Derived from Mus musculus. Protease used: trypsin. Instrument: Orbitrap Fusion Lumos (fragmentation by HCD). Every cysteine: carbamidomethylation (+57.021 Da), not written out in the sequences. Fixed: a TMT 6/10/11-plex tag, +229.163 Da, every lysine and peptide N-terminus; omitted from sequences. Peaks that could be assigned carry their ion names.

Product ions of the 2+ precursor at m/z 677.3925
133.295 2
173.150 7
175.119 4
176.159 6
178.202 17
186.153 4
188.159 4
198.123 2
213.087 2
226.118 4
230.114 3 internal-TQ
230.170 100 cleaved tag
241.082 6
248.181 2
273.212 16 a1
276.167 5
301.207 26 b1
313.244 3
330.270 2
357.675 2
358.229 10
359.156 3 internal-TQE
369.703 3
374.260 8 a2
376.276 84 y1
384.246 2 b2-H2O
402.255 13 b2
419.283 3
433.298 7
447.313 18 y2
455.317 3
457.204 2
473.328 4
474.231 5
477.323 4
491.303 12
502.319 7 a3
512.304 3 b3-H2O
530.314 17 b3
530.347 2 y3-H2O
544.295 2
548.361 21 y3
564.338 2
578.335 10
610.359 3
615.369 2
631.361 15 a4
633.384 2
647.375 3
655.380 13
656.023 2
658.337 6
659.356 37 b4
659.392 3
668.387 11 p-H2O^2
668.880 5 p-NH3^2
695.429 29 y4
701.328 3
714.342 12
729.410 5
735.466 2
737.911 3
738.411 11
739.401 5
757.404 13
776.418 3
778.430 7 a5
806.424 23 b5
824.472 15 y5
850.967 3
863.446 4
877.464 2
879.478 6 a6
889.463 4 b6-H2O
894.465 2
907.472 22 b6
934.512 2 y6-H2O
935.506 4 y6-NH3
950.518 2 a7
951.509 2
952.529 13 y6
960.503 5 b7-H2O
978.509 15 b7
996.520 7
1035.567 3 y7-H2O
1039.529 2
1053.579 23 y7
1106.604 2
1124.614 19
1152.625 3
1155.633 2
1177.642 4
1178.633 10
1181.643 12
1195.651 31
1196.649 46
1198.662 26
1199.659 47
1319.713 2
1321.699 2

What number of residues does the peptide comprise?
Length: 8 residues.

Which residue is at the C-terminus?
That is lysine (K).

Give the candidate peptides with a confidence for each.
* ATQEFTAK [almost certain, 99%]

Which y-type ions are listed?
y1, y2, y3, y4, y5, y6 and y7.